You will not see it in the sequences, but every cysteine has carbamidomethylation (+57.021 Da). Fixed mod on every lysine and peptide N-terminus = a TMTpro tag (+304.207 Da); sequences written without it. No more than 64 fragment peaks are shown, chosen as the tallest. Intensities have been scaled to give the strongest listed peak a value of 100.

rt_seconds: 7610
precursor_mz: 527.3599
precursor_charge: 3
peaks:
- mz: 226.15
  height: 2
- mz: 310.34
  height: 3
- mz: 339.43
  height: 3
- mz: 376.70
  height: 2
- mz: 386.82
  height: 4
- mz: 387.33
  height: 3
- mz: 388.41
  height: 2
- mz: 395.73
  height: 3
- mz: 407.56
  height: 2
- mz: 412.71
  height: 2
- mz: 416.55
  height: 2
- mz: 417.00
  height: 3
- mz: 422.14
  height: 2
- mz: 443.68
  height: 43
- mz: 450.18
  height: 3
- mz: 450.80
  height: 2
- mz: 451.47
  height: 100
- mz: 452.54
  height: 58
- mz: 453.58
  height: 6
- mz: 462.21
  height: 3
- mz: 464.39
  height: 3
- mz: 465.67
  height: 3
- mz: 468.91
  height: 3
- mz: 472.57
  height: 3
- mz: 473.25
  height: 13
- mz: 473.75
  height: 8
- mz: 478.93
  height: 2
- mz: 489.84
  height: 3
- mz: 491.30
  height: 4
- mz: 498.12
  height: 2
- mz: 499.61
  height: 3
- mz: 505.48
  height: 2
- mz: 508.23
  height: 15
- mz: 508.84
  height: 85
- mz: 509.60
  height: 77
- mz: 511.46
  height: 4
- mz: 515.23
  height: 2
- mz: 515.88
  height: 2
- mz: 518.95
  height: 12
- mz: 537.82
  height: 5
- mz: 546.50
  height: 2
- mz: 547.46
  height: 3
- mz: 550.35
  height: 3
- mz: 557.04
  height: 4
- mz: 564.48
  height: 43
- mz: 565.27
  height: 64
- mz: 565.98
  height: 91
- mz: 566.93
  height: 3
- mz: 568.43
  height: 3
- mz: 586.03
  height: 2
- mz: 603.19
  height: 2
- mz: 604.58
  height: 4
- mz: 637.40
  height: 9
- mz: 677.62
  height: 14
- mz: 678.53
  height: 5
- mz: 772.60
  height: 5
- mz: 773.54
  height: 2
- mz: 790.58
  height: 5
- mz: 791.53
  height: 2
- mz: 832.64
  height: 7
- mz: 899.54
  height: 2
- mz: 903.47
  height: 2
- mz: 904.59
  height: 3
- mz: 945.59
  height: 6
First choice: TLLASILLK (90%) or TVQRLLLK selected as M+1 (10%)
Elemental formula: C62[13C]14H136N12[15N]4O18 | Calculated mass: 1579.0570 Da | Explained intensity: 46% | Cleavages seen: 3 of 8 | Taxon: Mus musculus
Identified fragments (best match):
ion	m/z
y1	451.47
y2	564.48
y3	677.62
b7^2	508.84
b8^2	565.27
y2-18	546.50
b6-18^2	443.68
a3	604.58
y3 isotope	678.53

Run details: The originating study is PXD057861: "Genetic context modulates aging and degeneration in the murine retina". The biological source of the sample is Mus musculus. The proteins were cleaved with trypsin. Mass spectrometer: Orbitrap Eclipse. Fragmentation method: CID. Fragment tolerance: 0.5 m/z.